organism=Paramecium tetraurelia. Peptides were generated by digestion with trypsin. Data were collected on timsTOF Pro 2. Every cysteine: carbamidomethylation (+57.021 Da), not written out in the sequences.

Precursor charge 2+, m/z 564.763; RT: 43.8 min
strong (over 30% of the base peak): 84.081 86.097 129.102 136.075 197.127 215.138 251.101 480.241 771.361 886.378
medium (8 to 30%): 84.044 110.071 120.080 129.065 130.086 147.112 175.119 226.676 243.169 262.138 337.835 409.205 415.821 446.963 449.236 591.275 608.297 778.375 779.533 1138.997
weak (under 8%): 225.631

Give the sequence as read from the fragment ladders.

Charge 2+ and m/z 564.763 put the neutral mass of the precursor at 1127.511 Da.

Stepping through the y ions from the C-terminus, beginning from water plus a proton (19.018):
y1 147.112: +128.094 = K
y2 262.138: +115.026 = D
y3 409.205: +147.067 = F
y4 480.241: +71.036 = A
y5 608.297: +128.056 = Q
y6 771.361: +163.064 = Y
From the last y ion to the intact peptide (MH+): 357.16 = a gap, not read here

Putting the steps together: <gap 357.16>YQAFDK. This is not a full sequence.

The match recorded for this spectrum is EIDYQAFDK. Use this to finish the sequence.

357.16 Da is EID, whose residues add up to 357.154.
Its calculated mass is 1127.514 Da, and the precursor gives 1127.511.

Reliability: secure, 99%
Peak assignments: {"86.097": "immonium L/I", "136.075": "immonium Y", "215.138": "a(2)", "480.241": "y(4)", "771.361": "y(6)", "84.081": "immonium K-NH3", "129.102": "y(1)-H2O", "608.297": "y(5)", "591.275": "y(5)-NH3", "147.112": "y(1)", "262.138": "y(2)", "120.080": "immonium F", "409.205": "y(3)", "130.086": "y(1)-NH3", "84.044": "immonium E-H2O"}